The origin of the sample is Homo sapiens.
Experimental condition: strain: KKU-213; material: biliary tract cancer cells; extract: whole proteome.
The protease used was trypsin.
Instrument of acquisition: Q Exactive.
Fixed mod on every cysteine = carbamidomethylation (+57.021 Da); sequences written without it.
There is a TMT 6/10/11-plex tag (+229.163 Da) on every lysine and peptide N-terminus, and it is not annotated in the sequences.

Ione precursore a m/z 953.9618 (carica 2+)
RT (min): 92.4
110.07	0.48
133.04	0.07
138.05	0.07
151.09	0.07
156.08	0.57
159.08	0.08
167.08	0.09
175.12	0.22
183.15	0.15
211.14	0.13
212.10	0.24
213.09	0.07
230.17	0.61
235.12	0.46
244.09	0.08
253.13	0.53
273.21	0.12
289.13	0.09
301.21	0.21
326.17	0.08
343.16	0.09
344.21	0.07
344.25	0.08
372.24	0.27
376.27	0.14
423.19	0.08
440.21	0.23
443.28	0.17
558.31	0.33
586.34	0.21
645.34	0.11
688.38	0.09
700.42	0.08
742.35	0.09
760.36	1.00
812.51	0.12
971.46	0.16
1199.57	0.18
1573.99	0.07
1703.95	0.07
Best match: AAADSDPNLDPLMNPH (99%)
Monoisotopic mass: 1905.9094 Da | Explained intensity: 79% | Bond coverage: 10 of 15 | From protein: Zinc finger protein-like 1 (ZFPL1, O95159) | Position in protein: 289-304 | Measured neutral mass: 1905.909 Da | Order not shown by the fragments: P7-N8, L9-D10, P11-N14
Annotated peaks:
H immonium	110.07
y1	156.08
int. PL-CO	183.15
int. PL	211.14
int. PN	212.10
int. DP	213.09
whole tag	230.17
y2-H2O	235.12
y2	253.13
a1	273.21
b1	301.21
int. LDP	326.17
int. NLD	343.16
a2	344.25
b2	372.24
int. DPNL	440.21
b3	443.28
b4	558.31
b5	645.34
b6-H2O	742.35
b6	760.36
b8	971.46
b10	1199.57